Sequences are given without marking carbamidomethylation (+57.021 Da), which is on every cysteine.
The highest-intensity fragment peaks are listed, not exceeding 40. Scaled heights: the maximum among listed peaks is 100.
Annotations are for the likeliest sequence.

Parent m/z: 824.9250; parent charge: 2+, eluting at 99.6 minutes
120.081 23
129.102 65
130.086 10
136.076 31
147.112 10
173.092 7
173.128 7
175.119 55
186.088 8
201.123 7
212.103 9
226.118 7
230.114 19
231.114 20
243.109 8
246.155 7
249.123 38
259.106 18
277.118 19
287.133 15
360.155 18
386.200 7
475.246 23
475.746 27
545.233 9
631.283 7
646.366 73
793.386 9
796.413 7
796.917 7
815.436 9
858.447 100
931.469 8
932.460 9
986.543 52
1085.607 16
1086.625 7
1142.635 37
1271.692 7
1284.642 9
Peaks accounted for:
175.119  y1
246.155  y2
646.366  y5
858.447  y7
986.543  y8
1085.607  y9
1142.635  y10
277.118  b2
259.106  b2-H2O
360.155  b3-H2O
545.233  b5-H2O
249.123  a2
186.088  internal-QG
212.103  internal-TQ-H2O
230.114  internal-TQ
287.133  internal-TQG
386.200  internal-TQGV
120.081  immonium F
Proposed peptides:
* EFTQGVKPDWTIAR selected as M+1	85%
PTMs: none; Chemical formula: C75H114N20O22; Monoisotopic mass: 1646.8417 Da; Bond coverage: 8 of 13; Protein match: m-AAA protease-interacting protein 1, mitochondrial (MAIP1, Q8WWC4); Residues whose order the peaks leave open: E1-F2, T3-Q4, P8-D9, W10-I12

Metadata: Sample origin: Homo sapiens. Recorded for this sample: material: colon mucosa biopsy; clinical group: rheumatoid arthritis, gastrointestinal healthy; method: label-free LC-MS/MS, Q Exactive Plus, positive DDA. Digestion: trypsin. Fragmentation technique: HCD.